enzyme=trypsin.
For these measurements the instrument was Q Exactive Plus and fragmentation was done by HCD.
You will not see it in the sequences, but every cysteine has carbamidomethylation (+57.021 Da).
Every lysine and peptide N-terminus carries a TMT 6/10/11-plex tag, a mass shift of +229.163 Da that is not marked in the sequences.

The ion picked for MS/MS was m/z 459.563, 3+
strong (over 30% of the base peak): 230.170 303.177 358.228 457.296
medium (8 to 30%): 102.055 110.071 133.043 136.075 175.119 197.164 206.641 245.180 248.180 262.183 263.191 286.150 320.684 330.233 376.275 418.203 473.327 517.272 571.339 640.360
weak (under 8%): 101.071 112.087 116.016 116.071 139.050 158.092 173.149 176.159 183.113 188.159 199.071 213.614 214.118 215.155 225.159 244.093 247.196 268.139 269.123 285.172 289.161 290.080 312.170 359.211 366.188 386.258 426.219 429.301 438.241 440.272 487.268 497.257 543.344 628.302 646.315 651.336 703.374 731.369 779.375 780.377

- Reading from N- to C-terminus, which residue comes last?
  Arginine, symbol R.

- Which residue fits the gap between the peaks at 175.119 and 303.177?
  The two peaks differ by 128.058; this matches glutamine (Q), residue mass 128.059.

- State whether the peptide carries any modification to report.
  Nope.

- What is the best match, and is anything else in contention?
  * QVNCEVDQR (confidence 99%)

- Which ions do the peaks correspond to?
  101.071 immonium Q, 102.055 immonium E, 112.087 immonium R-NH3, 133.043 immonium C(cam), 158.092 y(1)-NH3, 175.119 y(1), 214.118 int. VN, 230.170 whole tag, 244.093 int. DQ, 286.150 y(2)-NH3, 290.080 int. CE, 303.177 y(2), 330.233 a(1), 358.228 b(1), 418.203 y(3), 429.301 a(2), 440.272 b(2)-NH3, 457.296 b(2), 517.272 y(4), 543.344 a(3), 571.339 b(3), 628.302 y(5)-H2O, 646.315 y(5), 703.374 a(4), 731.369 b(4)

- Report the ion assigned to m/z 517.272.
  You are looking at y(4) at m/z 517.272, which corresponds to the last 4 residues (VDQR), charge 1+.